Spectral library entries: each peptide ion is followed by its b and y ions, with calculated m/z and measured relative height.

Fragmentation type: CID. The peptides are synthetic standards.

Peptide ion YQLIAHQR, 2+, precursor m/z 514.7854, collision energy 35
175.119 9 = y1
256.140 1 = y4²⁺
292.129 67 = b2
303.178 20 = y2
369.224 19 = y6²⁺
405.213 44 = b3
433.254 11 = y7²⁺
440.236 30 = y3
511.274 15 = y4
518.297 1 = b4
589.334 5 = b5
624.358 60 = y5
726.393 14 = b6
737.442 100 = y6
854.452 6 = b7
865.500 1 = y7

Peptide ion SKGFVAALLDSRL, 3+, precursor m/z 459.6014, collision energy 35
132.102 1 = y1
216.134 5 = b2
245.635 1 = y4²⁺
260.150 1 = b5²⁺
273.156 1 = b3
288.203 4 = y2
295.668 1 = b6²⁺
302.177 28 = y5²⁺
331.187 9 = b7²⁺
358.719 18 = y6²⁺
375.235 16 = y3
387.729 53 = b8²⁺
394.237 8 = y7²⁺
420.224 1 = b4
429.756 1 = y8²⁺
444.271 78 = b9²⁺
479.290 1 = y9²⁺
490.262 100 = y4
501.785 23 = b10²⁺
519.293 3 = b5
545.301 7 = b11²⁺
581.335 1 = y11²⁺
590.330 5 = b6
603.346 53 = y5
623.351 80 = b12²⁺
661.367 20 = b7
716.430 5 = y6
774.451 28 = b8
787.467 2 = y7
858.504 1 = y8
887.535 1 = b9
1002.562 1 = b10

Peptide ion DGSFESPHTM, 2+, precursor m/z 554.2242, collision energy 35
173.056 3 = b2
251.106 6 = y2
260.088 8 = b3
351.150 1 = y6²⁺
388.165 25 = y3
407.156 10 = b4
424.684 6 = y7²⁺
429.175 5 = b8²⁺
468.200 15 = y8²⁺
485.218 35 = y4
496.711 9 = y9²⁺
536.199 100 = b5
572.250 77 = y5
623.231 13 = b6
701.292 67 = y6
720.284 3 = b7
848.361 27 = y7
857.342 4 = b8
935.393 5 = y8
958.390 4 = b9
992.414 1 = y9

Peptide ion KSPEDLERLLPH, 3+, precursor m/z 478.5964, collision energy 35
156.077 6 = y1
157.097 1 = b3²⁺
216.134 3 = b2
240.152 1 = y4²⁺
253.130 23 = y2
279.132 1 = b5²⁺
313.187 1 = b3
318.203 3 = y5²⁺
335.674 1 = b6²⁺
366.214 2 = y3
400.195 1 = b7²⁺
439.266 28 = y7²⁺
442.230 1 = b4
479.298 1 = y4
496.780 4 = y8²⁺
534.788 3 = b9²⁺
557.257 7 = b5
561.301 3 = y9²⁺
591.330 15 = b10²⁺
609.828 67 = y10²⁺
635.399 3 = y5
639.856 9 = b11²⁺
653.344 100 = y11²⁺
670.341 1 = b6
764.441 1 = y6
799.383 1 = b7
877.525 1 = y7
955.484 1 = b8
992.552 1 = y8
1068.568 1 = b9
1121.595 1 = y9
1181.652 1 = b10

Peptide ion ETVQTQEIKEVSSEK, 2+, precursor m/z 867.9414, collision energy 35
276.155 4 = y2
330.166 1 = b3
363.187 10 = y3
450.219 53 = y4
458.225 6 = b4
460.258 2 = y8²⁺
529.280 4 = b9²⁺
549.288 35 = y5
559.272 4 = b5
639.333 21 = y11²⁺
643.335 5 = b11²⁺
678.330 57 = y6
687.331 8 = b6
703.362 43 = y12²⁺
730.367 7 = b13²⁺
752.896 83 = y13²⁺
794.889 13 = b14²⁺
803.420 100 = y14²⁺
806.425 70 = y7
816.373 20 = b7
919.509 50 = y8
929.457 12 = b8
1048.552 58 = y9
1057.552 5 = b9
1176.611 48 = y10
1186.595 23 = b10
1277.658 85 = y11
1285.663 37 = b11
1372.695 8 = b12
1405.717 26 = y12
1459.728 4 = b13
1504.785 2 = y13
1588.770 16 = b14
1605.833 2 = y14

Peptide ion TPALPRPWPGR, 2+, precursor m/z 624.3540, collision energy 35
175.119 4 = y1
199.108 14 = b2
232.140 3 = y2
270.145 56 = b3
306.666 3 = y5²⁺
329.193 26 = y3
367.221 3 = b7²⁺
383.229 22 = b4
433.243 37 = y7²⁺
460.261 4 = b8²⁺
480.282 5 = b5
489.785 46 = y8²⁺
508.787 4 = b9²⁺
515.273 11 = y4
525.304 59 = y9²⁺
537.298 13 = b10²⁺
573.830 88 = y10²⁺
612.325 100 = y5
636.383 24 = b6
733.436 5 = b7
768.426 6 = y6
865.479 34 = y7
919.515 46 = b8
978.563 10 = y8
1016.568 3 = b9
1049.600 5 = y9
1073.589 60 = b10
1146.653 1 = y10

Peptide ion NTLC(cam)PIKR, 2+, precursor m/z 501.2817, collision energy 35
175.119 7 = y1
216.098 18 = b2
257.179 1 = y4²⁺
303.214 5 = y2
329.182 16 = b3
337.194 8 = y5²⁺
393.736 45 = y6²⁺
414.226 1 = b7²⁺
416.298 2 = y3
444.260 37 = y7²⁺
489.213 12 = b4
513.351 67 = y4
673.381 100 = y5
699.349 2 = b6
786.465 55 = y6
827.444 2 = b7
887.513 1 = y7

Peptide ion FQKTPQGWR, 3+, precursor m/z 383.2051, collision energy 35
175.119 2 = y1
181.103 1 = y2²⁺
209.614 1 = y3²⁺
253.142 1 = b4²⁺
273.643 1 = y4²⁺
276.134 17 = b2
301.668 3 = b5²⁺
322.169 7 = y5²⁺
361.198 4 = y2
365.698 11 = b6²⁺
394.208 1 = b7²⁺
404.229 1 = b3
418.220 17 = y3
436.741 100 = y7²⁺
487.248 1 = b8²⁺
500.770 22 = y8²⁺
505.277 4 = b4
546.278 2 = y4
602.330 1 = b5
643.331 7 = y5
730.388 1 = b6
744.379 3 = y6
787.410 1 = b7

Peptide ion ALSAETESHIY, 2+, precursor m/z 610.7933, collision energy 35
182.081 14 = y1
185.128 18 = b2
272.160 13 = b3
295.165 27 = y2
343.198 10 = b4
375.177 4 = y6²⁺
432.224 23 = y3
439.698 4 = y7²⁺
463.714 30 = b9²⁺
472.240 32 = b5
475.217 4 = y8²⁺
518.733 28 = y9²⁺
519.256 63 = y4
520.256 34 = b10²⁺
573.288 24 = b6
575.275 26 = y10²⁺
648.299 31 = y5
702.330 21 = b7
749.346 66 = y6
789.362 11 = b8
878.389 47 = y7
926.421 64 = b9
949.426 27 = y8
1036.458 100 = y9
1039.505 68 = b10

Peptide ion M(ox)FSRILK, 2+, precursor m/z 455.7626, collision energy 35
147.113 18 = y1
260.197 12 = y2
265.195 1 = y4²⁺
269.626 6 = b4²⁺
295.111 7 = b2
308.711 2 = y5²⁺
326.168 17 = b5²⁺
373.281 7 = y3
382.245 12 = y6²⁺
382.710 12 = b6²⁺
529.382 5 = y4
538.244 12 = b4
616.414 39 = y5
651.328 35 = b5
763.482 11 = y6
764.412 100 = b6